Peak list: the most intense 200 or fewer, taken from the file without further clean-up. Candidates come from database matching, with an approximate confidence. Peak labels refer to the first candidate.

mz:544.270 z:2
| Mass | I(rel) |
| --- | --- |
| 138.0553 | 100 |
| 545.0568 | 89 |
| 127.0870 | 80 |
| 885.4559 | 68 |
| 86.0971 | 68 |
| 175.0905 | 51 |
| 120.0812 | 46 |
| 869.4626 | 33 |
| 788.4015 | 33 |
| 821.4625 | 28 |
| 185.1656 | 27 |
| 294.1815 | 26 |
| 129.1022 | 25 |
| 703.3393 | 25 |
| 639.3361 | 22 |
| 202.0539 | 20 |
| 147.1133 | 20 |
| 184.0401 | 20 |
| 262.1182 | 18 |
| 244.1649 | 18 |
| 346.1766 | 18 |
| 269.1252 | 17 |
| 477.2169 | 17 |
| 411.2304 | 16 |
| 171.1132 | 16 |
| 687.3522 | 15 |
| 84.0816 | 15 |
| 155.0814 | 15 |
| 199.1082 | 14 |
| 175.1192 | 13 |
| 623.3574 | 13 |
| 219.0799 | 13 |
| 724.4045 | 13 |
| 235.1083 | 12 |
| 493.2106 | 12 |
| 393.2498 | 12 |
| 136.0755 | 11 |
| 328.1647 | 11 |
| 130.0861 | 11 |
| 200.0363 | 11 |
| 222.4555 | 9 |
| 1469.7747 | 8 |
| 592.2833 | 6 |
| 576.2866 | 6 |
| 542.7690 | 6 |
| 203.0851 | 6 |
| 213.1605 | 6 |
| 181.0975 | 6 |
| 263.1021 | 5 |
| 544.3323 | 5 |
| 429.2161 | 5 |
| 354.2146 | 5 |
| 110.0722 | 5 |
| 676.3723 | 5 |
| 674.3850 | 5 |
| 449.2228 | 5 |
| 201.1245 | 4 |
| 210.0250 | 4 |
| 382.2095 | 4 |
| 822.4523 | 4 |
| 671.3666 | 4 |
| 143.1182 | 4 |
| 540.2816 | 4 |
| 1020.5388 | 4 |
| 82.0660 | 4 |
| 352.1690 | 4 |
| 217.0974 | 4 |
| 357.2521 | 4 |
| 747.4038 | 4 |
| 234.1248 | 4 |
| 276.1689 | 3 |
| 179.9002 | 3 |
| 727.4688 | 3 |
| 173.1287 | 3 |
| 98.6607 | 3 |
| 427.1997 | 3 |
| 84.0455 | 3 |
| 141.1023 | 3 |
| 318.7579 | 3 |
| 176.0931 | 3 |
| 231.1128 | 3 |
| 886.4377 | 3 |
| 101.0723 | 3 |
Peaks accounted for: 84.08 imm(K-NH3), 120.08 imm(F), 129.10 y1-H2O+, 130.09 y1-NH3+, 147.11 y1+, 175.09 a2+, 176.09 a2+ isotope, 203.09 b2+, 276.17 y2-H2O+, 294.18 y2+, 328.16 internal PTF-H2O, 346.18 internal PTF, 393.25 y3+, 477.22 internal MPTF, 493.21 internal PTFM[Oxidation], 540.28 y4+, 592.28 internal PTFM[Oxidation]V, 623.36 y5-CH4SO+, 687.35 y5+, 724.40 y6-CH4SO+, 788.40 y6+, 885.46 y7+
Possible sequences:
1. AMPTFM[Oxidation]VFK, near certain, 99%
Mods: oxidation on M6 | Formula: C51H78N10O12S2 | Theoretical neutral mass: 1086.5242 Da | Explained intensity: 34% | Cleavages seen: 7 of 8 | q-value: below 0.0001 | Protein's organism: Verticillium dahliae | Order taken from the database: A1-M2

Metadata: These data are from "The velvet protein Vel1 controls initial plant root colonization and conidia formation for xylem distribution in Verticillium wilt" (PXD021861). The sample analysed here came from Verticillium dahliae JR2. Conditions of this sample: strain: JR2; material: mycelium; medium: potato dextrose medium; time: 72 h growth; extract: GFP-Trap affinity pull-down. Proteins were proteolysed with trypsin. Acquisition was done on Q Exactive HF. Note that fragments of known charge are reported as if singly charged.